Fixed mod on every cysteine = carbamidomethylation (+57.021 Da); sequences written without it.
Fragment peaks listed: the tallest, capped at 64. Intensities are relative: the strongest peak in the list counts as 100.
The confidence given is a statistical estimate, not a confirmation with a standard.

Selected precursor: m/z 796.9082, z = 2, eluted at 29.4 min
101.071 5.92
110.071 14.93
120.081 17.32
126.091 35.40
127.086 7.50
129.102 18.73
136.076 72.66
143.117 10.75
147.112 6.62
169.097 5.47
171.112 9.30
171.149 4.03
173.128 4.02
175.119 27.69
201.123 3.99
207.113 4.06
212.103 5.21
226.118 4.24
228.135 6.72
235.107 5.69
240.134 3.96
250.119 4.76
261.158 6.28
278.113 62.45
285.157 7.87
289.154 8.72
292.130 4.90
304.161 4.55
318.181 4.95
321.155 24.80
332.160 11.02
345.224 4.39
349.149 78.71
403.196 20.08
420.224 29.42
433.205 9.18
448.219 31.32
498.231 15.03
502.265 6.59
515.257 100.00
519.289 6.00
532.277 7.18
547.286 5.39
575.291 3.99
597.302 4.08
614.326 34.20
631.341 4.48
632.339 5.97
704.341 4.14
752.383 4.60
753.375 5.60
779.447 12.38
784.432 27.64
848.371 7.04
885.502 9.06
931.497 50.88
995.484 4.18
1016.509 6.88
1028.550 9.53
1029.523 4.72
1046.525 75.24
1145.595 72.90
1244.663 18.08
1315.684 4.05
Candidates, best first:
#1 GGYAVVDFK[Acetyl]VPNER (99%)
Mods: acetylation on K9
Molecular formula: C72H109N19O22
Calculated mass: 1591.7995 Da
Precursor error: +1.5 ppm
Share of listed intensity explained: 78%
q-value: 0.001
Taxon: Streptomyces coelicolor
Labelled peaks:
120.08	imm(F)
126.09	imm(K(ac)-NH3)
136.08	imm(Y)
143.12	imm(K(ac))
171.11	internal AV
175.12	y1
207.11	internal YA-CO
212.10	internal PN
235.11	internal YA
250.12	a3
278.11	b3
292.13	internal GYA
304.16	y2
318.18	internal FK[Acetyl]
321.16	a4
349.15	b4
420.22	a5
433.21	internal DFK[Acetyl]
448.22	b5
498.23	y4-NH3
515.26	y4
519.29	a6
532.28	internal VDFK[Acetyl]
547.29	b6
597.30	y5-NH3
614.33	y5
784.43	y6
931.50	y7
1046.53	y8
1145.60	y9
1244.66	y10

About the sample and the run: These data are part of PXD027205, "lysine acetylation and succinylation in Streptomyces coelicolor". This one is from Streptomyces coelicolor. Experimental condition: strain: M145; material: mycelium cells; medium: TSB with 50 mM glucose; time: log phase, 2 days. Digest: trypsin. For these measurements the instrument was Q Exactive HF-X and fragmentation was done by HCD.